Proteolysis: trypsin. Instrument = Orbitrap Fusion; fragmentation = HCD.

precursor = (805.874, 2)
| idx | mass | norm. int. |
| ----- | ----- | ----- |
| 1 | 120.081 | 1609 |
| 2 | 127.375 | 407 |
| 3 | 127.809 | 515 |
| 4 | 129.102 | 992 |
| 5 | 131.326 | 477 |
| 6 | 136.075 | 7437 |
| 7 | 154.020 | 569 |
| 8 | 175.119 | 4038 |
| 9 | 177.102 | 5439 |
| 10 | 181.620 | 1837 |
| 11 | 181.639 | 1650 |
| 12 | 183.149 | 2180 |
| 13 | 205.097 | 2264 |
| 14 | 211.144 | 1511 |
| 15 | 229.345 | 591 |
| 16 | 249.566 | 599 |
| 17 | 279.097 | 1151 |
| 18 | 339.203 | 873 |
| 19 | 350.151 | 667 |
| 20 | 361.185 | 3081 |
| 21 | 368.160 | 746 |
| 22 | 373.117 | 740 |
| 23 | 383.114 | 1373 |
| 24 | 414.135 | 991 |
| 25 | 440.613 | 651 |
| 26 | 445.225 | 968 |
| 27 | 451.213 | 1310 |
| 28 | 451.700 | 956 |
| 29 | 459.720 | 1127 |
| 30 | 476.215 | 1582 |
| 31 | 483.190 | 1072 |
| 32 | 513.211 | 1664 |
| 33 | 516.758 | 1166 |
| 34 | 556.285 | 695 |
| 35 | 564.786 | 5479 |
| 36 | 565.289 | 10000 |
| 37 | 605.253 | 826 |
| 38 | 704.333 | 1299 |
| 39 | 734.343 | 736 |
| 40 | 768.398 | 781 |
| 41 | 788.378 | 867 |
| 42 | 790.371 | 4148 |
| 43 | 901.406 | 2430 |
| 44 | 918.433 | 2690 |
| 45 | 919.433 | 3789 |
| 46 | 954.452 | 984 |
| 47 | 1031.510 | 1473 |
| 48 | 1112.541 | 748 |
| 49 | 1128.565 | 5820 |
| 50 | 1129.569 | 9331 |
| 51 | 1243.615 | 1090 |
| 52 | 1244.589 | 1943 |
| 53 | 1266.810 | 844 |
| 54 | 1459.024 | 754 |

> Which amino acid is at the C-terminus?
That is arginine (R).

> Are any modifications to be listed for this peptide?
The answer is no.

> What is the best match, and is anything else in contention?
#1 GFYDPLQGKEDADR	0.99

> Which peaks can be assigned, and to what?
immonium F	120.08
immonium Y	136.08
y(1)+	175.12
a(2)+	177.10
internal-PL-CO	183.15
b(2)+	205.10
internal-PL	211.14
internal-YD	279.10
internal-PLQ	339.20
b(3)-H2O+	350.15
y(3)+	361.19
b(3)+	368.16
y(8)++	459.72
y(4)+	476.22
b(4)+	483.19
y(10)++	564.79
y(5)+	605.25
y(7)+	790.37
y(8)-NH3+	901.41
y(8)+	918.43
y(9)+	1031.51
y(10)+	1128.57
y(11)+	1243.62

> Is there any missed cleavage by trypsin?
1, on the C-terminal side of K9.

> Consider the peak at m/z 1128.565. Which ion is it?
Peak at m/z 1128.565, assigned y(10)+: the last 10 residues (PLQGKEDADR), charge 1+.